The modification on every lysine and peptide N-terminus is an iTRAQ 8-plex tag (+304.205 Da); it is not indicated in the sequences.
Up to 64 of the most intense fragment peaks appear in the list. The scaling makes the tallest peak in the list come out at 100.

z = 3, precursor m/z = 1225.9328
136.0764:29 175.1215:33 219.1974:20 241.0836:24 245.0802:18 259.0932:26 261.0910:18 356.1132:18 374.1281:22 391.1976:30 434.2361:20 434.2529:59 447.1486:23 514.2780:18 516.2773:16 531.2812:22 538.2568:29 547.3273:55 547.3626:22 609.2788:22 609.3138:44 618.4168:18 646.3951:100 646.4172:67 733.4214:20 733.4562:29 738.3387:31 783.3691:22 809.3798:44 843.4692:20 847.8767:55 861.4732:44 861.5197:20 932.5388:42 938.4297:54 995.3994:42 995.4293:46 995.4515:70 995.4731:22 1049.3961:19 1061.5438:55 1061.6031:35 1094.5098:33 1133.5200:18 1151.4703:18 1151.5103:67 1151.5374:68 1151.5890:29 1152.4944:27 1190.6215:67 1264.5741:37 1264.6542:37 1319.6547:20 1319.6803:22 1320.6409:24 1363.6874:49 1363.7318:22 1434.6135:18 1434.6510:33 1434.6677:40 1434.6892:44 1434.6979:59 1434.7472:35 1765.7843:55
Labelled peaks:
| m/z | ion |
|---|---|
| 995.4515 | y9 |
| 1151.5374 | y11 |
| 1190.6215 | b8 |
| 646.4172 | b3 |
| 434.2529 | b1 |
| 1765.7843 | b13 |
| 938.4297 | y8 |
| 1363.6874 | y13 |
| 809.3798 | y7 |
| 1434.6892 | b10 |
| 932.5388 | b6 |
| 175.1215 | y1 |
| 1094.5098 | y10 |
| 738.3387 | y6 |
| 391.1976 | y3 |
| 538.2568 | y4 |
| 136.0764 | Imm-Y |
| 1319.6547 | b9 |
| 1133.5200 | y11-H2O |
| 618.4168 | a3 |
Peptide call: ELVSQAEEEDMEALLGTYVIGVGEAEAFSER
Posterior probability: 99%
Mods: only the fixed ones | Molecular formula: C152[13C]7H251N38[15N]O58S | Precursor mass error: -1.4 ppm | Share of listed intensity explained: 38% | Backbone bonds with an ion: 17 of 30 | Source protein: Exocyst complex component Sec3 PIP2-binding N-terminal domain-containing protein (Ahy_B06g086057, A0A444YWN3) | Protein positions: 200-230 | Measured neutral mass: 3674.777 Da

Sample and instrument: This sample is of Arachis hypogaea origin. Experimental condition: run type: fraction series; material: shell; extract: high-pH reversed-phase peptide fraction; itraq channels: mixed treatment conditions. The proteins had been digested by trypsin. MS/MS acquired on TripleTOF 5600.